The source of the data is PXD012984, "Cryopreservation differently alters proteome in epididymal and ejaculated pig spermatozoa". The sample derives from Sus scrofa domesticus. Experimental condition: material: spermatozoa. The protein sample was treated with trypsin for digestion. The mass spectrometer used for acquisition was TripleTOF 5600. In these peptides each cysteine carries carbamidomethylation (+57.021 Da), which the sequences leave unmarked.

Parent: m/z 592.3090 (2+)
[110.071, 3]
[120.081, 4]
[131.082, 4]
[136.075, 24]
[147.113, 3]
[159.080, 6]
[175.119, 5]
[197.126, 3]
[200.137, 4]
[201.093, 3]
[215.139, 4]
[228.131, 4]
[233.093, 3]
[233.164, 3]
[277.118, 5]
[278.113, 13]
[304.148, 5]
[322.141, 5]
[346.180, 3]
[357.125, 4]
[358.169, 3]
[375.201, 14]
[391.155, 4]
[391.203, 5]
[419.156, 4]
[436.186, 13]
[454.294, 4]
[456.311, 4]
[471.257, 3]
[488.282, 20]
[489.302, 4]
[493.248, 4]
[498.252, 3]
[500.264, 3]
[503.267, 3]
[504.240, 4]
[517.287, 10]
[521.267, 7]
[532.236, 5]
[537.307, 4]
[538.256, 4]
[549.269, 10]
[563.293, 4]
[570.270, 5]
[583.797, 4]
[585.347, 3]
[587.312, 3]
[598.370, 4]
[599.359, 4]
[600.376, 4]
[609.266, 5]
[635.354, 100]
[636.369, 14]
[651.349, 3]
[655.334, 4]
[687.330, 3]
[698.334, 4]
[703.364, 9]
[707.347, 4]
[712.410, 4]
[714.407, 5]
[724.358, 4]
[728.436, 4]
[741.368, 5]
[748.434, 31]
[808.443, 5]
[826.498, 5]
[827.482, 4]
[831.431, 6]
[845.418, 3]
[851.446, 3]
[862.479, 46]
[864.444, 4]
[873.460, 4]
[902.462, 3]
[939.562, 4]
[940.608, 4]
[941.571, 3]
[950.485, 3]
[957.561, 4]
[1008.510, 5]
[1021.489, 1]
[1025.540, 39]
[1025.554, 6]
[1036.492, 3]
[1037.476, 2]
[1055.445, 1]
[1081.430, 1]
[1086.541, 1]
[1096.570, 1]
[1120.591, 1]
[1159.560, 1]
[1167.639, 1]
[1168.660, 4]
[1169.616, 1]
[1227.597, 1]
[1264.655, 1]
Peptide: SAYNIFIAER (almost certain)
Precursor error: +0.1 ppm; Bond coverage: 8 of 9; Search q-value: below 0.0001
Matched peaks: 175.12: y1+, 375.20: y3+, 488.28: y4+, 635.35: y5+, 748.43: y6+, 862.48: y7+, 1025.54: y8+, 1096.57: y9+, 322.14: b3+, 436.19: b4+, 549.27: b5+, 358.17: y3-NH3+, 471.26: y4-NH3+, 1008.51: y8-NH3+, 419.16: b4-NH3+, 532.24: b5-NH3+, 131.08: a2+, 583.80: parent-NH3++, 278.11: internal YN, 120.08: imm(F), 136.08: imm(Y)